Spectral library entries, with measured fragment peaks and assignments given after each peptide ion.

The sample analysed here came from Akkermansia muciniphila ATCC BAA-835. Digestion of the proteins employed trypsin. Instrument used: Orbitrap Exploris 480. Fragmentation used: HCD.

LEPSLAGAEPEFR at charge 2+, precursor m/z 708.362
101.071/9.8
102.055/7.7 <E immonium>
110.071/15.5
120.081/12.8 <F immonium>
129.102/36.4
136.076/13.2
147.113/7.7
157.097/12.2 <int PS-CO>
157.133/10.8 <int LA-CO>
167.081/13.1 <int PS-H2O>
173.128/15.4 <int SL-CO>
175.119/21.7 <y1>
183.113/11.8 <int SL-H2O>
185.092/32.2 <int PS>
185.127/10.7 <int LA>
201.124/10.3 <int SL>
215.139/25.9 <a2>
243.134/18.7 <b2>
254.150/16.1 <int SLA-H2O>
272.160/21.7 <int SLA>
280.166/27.5 <int PSL-H2O>
298.176/25.0 <int PSL>
315.203/9.0
322.188/14.6 <y2>
341.219/7.6
369.213/17.0 <int PSLA>
371.229/10.8
385.247/5.9
531.256/5.6 <y4-NH3>
535.825/35.7
548.283/40.2 <y4>
551.564/8.2
551.896/9.2
587.299/48.7 <y11 2+>
626.317/6.2
628.855/5.6
629.358/6.3
677.326/18.5 <y5>
712.803/6.4
720.288/12.2
741.442/6.3
748.363/18.9 <y6>
762.420/9.6
769.830/10.1
770.322/7.2
770.944/15.7
771.925/6.5
805.384/98.9 <y7>
826.841/31.9
835.452/11.5
836.471/5.7
869.882/6.0
876.420/100.0 <y8>
876.871/6.7
883.386/15.7
885.978/26.8
942.521/24.7
954.459/5.9
989.506/33.2 <y9>
999.058/9.5
1076.537/31.5 <y10>
1101.545/6.1
1102.556/6.1
1173.590/40.9 <y11>
P(correct): 98%

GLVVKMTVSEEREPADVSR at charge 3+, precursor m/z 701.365
110.071/5.1
117.102/22.1
129.102/34.1
143.118/16.9 <a2>
171.113/19.3 <b2>
171.149/5.2
175.119/13.9 <y1>
200.103/7.8
211.108/15.5
225.160/9.6
228.135/53.9
228.171/10.1 <int VK>
258.108/7.1
270.181/51.9 <b3>
304.161/4.8
357.176/18.0
361.220/22.7 <y3>
369.249/8.7 <b4>
432.258/7.1
444.210/9.4
473.272/12.5
479.764/11.7
523.282/15.0
529.764/15.9 <y9 2+>
545.347/6.5
578.621/17.9
578.794/5.1 <b11-NH3 2+>
587.799/11.0
611.644/10.7 <y16 3+>
628.391/5.0 <b6>
637.802/8.0 <y11 2+>
642.823/20.7
643.318/32.7
644.334/11.9 <y6>
651.829/22.4
673.384/5.9
683.844/20.7
687.338/13.6 <y12 2+>
692.358/15.1
695.700/5.5
731.420/6.9
732.421/7.6
737.860/40.0 <y13 2+>
803.380/99.0 <y14 2+>
858.918/6.3 <y15-NH3 2+>
867.429/90.0 <y15 2+>
871.443/6.6 <b16 2+>
886.463/16.4
908.454/4.8 <y16-NH3 2+>
916.963/72.8 <y16 2+>
930.505/4.6
931.510/8.5
957.516/27.8
958.518/69.7
966.496/17.7 <y17 2+>
1002.556/6.3
1044.550/17.6
1045.550/49.9
1073.585/5.9
1156.584/8.5 <b11-NH3>
1173.592/20.8
1174.593/100.0
1202.627/7.4
1245.531/4.7
P(correct): 90%